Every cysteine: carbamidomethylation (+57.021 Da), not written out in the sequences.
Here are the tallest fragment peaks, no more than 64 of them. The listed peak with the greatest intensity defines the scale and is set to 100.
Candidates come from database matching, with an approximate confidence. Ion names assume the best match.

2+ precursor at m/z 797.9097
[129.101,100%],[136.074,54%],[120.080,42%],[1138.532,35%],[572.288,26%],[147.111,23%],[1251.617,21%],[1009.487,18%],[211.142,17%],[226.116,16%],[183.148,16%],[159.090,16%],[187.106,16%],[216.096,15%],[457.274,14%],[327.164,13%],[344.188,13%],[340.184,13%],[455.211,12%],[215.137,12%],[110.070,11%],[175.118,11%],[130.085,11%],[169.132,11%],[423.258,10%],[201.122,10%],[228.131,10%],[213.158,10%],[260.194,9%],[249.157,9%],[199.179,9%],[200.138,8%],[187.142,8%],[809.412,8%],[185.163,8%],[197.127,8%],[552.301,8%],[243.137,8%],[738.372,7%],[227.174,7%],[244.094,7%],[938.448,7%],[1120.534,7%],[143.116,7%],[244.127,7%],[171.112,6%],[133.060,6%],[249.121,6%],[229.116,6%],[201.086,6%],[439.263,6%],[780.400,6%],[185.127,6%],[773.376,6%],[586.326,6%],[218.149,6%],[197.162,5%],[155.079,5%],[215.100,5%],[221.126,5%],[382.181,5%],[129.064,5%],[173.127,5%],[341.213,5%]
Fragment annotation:
129.10  y1-H2O
130.09  y1-NH3
136.07  imm Y
147.11  y1
159.09  imm W
216.10  b2
260.19  y2
327.16  b3-NH3
344.19  b3
423.26  y3
439.26  b4-H2O
457.27  b4
552.30  y4
586.33  b5
738.37  y5
809.41  y6
938.45  y7
1009.49  y8
1120.53  y9-H2O
1138.53  y9
1251.62  y10
Rank 1: TNKIEAEAWEYIK
P(correct): 99%
Alternative assignments: none
Formula: C73H111N17O23 | Precursor mass error: +0.6 ppm | Share of listed intensity explained: 49% | Precursor neutral mass: 1593.805 Da | Order taken from the database: T1-N2

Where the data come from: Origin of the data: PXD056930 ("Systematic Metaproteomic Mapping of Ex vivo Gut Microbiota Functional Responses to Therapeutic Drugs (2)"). The peptides come from proteins digested with trypsin. MS instrument: Orbitrap Exploris 480 | fragmentation: HCD.